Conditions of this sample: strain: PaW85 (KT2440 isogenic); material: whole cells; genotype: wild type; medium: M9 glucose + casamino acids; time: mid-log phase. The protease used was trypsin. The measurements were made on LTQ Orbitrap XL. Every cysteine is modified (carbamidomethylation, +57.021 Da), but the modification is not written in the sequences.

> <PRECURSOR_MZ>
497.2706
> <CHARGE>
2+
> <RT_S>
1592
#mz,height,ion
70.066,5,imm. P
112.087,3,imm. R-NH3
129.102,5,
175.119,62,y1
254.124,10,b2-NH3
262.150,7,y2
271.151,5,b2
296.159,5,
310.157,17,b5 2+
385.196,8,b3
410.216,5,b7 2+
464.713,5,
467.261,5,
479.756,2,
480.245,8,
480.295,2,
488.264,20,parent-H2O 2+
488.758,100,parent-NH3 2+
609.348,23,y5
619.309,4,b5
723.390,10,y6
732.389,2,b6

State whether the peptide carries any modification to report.
Negative.

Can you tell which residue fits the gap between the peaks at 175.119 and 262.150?
The gap equals 87.031 and corresponds to serine (S), which has a residue mass of 87.032.

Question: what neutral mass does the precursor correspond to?
992.527 Da, i.e. (m/z − 1.00728) × 2.

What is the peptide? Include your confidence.
NRNPHLSR (very high)

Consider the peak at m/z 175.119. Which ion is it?
The signal at m/z 175.119 corresponds to y1, namely the last residue (R), charge 1+.

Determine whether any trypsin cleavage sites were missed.
Yes, 1: after R2.